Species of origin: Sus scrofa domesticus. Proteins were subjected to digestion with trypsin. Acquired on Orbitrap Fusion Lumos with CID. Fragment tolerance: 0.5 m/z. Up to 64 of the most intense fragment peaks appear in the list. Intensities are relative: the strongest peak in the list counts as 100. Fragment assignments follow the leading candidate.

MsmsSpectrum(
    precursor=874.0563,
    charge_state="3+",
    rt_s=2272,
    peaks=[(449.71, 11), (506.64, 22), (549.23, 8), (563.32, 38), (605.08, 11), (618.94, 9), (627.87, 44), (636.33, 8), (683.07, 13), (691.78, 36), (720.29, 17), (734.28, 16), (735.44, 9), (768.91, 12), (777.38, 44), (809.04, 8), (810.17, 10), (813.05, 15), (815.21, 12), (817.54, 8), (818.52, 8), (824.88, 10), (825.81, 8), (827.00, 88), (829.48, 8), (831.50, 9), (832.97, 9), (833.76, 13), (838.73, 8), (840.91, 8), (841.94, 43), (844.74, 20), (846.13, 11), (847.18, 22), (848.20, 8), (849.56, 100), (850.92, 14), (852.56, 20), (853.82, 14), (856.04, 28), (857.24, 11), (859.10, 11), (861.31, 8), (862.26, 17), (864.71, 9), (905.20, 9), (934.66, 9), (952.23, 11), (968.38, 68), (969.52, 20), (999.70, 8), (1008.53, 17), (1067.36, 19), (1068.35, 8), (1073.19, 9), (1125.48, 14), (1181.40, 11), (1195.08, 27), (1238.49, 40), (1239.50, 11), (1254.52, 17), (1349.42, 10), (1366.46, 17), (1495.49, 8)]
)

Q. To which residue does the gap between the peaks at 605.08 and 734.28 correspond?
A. A residue mass of 129.04, that of glutamate (E), matches the observed gap of 129.20.

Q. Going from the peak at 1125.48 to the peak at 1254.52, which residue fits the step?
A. Gap of 129.04 observed, consistent with residue mass 129.04 for glutamate (E).

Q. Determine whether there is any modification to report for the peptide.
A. Yes. Present: a TMT 6/10/11-plex tag on the N-terminus.

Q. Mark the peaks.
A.
827.00	b13^2+
968.38	y8
627.87	b9^2+
777.38	b12^2+
1238.49	y11
563.32	b8^2+
691.78	b10^2+
1195.08	b19^2+
506.64	b7^2+
969.52	y8 isotope
1067.36	y9
720.29	b11^2+
1008.53	b16^2+
1254.52	b9
1366.46	y12
734.28	y6
1125.48	b8
449.71	b6^2+
1181.40	y10
1239.50	y11 isotope
605.08	y5
735.44	y6 isotope
1073.19	b17^2+
1495.49	y13
861.31	b14-H2O^2+
1068.35	y9 isotope
636.33	b4-H2O

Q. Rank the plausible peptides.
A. {"(tmt)-AESHEDNLEQGNVSFEEEDGR": "high, 99%"}

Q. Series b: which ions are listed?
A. b6, b7, b8, b9, b10, b11, b12, b13, b16, b17 and b19.